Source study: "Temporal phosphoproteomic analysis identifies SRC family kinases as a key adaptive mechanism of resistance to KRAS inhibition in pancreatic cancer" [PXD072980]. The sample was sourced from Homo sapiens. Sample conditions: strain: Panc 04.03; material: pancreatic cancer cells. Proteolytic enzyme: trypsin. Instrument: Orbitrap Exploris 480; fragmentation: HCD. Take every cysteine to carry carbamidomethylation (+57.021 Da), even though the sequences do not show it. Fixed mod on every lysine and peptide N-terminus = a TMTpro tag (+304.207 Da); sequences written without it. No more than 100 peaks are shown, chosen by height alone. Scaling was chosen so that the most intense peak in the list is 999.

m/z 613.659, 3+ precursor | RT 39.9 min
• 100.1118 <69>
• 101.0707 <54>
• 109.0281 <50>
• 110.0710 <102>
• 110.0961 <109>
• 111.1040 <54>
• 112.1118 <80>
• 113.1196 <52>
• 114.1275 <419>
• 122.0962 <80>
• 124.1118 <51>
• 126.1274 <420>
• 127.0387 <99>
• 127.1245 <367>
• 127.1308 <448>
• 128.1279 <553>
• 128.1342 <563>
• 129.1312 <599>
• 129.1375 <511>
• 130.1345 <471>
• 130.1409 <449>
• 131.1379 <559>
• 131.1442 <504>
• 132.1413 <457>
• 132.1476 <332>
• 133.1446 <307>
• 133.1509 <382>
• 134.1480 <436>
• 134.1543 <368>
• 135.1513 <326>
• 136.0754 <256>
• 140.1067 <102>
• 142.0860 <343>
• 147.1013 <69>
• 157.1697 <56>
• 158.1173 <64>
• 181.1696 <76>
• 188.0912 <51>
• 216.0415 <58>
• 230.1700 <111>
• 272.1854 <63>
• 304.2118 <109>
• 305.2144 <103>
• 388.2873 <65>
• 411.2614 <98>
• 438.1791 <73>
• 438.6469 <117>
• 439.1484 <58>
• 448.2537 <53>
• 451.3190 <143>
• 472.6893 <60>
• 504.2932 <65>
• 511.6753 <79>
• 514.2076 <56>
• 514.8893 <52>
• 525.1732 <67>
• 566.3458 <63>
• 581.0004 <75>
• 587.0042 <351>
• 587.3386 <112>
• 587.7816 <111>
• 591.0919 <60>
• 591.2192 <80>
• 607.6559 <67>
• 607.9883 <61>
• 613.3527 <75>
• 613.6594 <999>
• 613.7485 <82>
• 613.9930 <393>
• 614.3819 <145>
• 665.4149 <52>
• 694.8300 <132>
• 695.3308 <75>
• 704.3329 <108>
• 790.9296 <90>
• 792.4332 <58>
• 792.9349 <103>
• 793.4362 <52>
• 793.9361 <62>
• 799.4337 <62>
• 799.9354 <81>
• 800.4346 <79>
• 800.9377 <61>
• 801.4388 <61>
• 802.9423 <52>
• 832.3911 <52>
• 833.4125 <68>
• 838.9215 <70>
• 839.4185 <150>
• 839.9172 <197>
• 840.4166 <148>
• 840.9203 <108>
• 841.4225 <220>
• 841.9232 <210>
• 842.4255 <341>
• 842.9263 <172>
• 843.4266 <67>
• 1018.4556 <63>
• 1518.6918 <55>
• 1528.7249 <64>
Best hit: Y[Phospho]GVQADRVDK, probability 0.99
Theoretical neutral mass: 1837.9585 Da
Explained intensity: 63%
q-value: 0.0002
From protein: Src substrate cortactin (CTTN, Q14247)
Location: 162-171
Protein's organism: Homo sapiens
Observed mass: 1837.955 Da
Annotation:
101.0707 → immonium Q
126.1274 → tag reporter
127.1245 → tag reporter
127.1308 → tag reporter
128.1279 → tag reporter
128.1342 → tag reporter
129.1312 → tag reporter
129.1375 → tag reporter
130.1345 → tag reporter
130.1409 → tag reporter
131.1379 → tag reporter
131.1442 → tag reporter
132.1413 → tag reporter
132.1476 → tag reporter
133.1446 → tag reporter
133.1509 → tag reporter
134.1480 → tag reporter
134.1543 → tag reporter
135.1513 → tag reporter
136.0754 → immonium Y
216.0415 → immonium Y(ph)
305.2144 → tag ion
411.2614 → y4²⁺
451.3190 → y1
504.2932 → y6²⁺
566.3458 → y2
581.0004 → prec-H3PO4³⁺
587.7816 → b7²⁺
607.6559 → prec-H2O³⁺
607.9883 → prec-H2O³⁺ M+1
613.6594 → prec³⁺
613.9930 → prec³⁺ M+1
665.4149 → y3
694.8300 → b9²⁺
695.3308 → b9²⁺ M+1
704.3329 → b3
832.3911 → b4
1018.4556 → b6